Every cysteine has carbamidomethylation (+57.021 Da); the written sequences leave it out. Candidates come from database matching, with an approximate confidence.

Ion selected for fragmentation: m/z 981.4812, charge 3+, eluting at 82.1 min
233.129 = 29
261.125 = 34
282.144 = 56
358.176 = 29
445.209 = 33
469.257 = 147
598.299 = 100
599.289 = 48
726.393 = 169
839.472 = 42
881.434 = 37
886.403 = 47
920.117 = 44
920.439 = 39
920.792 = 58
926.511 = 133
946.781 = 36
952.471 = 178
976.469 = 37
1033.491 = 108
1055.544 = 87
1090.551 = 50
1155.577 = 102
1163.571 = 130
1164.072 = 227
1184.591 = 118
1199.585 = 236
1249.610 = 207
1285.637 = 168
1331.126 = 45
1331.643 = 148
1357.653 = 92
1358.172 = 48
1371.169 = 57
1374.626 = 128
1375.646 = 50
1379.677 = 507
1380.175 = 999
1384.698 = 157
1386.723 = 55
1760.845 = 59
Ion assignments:
* 469.26 = y3
* 598.30 = y4
* 726.39 = y5
* 839.47 = y6
* 926.51 = y7
* 1055.54 = y8
* 1184.59 = y9
* 1285.64 = y10
* 1384.70 = y11
* 1033.49 = y17++
* 1163.57 = y19++
* 1249.61 = y21++
* 1331.13 = y22++
* 1379.68 = y23++
* 920.12 = y23+++
* 952.47 = y24+++
* 282.14 = b3
* 445.21 = b4
* 1371.17 = y23-NH3++
* 599.29 = b6-H2O
* 1164.07 = b21-H2O++
* 1375.65 = b24-H2O++
* 233.13 = int(PY-CO)
* 261.13 = int(PY)
* 358.18 = int(PPY)
* 1380.18 = y23++ isotope
Proposed peptide: SPPYTAFLGNLPYDVTEESIKEFFR with a sodium ion in place of a proton (+21.982 Da) (unlocalised) 90%
From protein: Eukaryotic translation initiation factor 4B (EIF4B, P23588)
Species: Homo sapiens

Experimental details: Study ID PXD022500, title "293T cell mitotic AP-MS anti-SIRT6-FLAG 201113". The specimen is from Homo sapiens. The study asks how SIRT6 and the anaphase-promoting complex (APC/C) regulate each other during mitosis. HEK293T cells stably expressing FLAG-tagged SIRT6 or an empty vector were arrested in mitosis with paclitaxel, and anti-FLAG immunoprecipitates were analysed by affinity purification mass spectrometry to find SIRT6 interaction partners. Proteins were proteolysed with trypsin. Acquisition details: instrument Q Exactive HF, fragmentation HCD.